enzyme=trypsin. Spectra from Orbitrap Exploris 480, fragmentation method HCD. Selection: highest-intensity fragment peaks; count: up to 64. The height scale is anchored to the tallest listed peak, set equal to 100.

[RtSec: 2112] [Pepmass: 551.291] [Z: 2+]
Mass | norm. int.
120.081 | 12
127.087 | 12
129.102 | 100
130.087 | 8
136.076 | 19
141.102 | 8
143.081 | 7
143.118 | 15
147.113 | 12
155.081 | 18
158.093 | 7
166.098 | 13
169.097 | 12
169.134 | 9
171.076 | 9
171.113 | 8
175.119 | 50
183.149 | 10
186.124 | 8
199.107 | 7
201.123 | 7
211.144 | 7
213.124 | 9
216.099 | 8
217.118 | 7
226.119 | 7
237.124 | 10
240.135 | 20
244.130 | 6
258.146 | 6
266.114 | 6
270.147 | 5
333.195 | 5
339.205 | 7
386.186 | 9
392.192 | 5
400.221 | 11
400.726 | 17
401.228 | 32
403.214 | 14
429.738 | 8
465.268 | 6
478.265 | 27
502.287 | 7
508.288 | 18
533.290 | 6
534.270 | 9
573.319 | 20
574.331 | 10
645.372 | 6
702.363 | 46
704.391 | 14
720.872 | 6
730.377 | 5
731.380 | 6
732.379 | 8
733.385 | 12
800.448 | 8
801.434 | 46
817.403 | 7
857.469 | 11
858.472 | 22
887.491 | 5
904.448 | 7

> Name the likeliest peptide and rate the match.
[Carbamyl]-EKVEAVPMR
Confidence: good

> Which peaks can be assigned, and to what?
{"158.093": "y1-17", "175.119": "y1", "386.186": "y3-17", "400.221": "b3", "403.214": "y3", "465.268": "y8^2+", "502.287": "y4", "573.319": "y5", "702.363": "y6", "801.434": "y7"}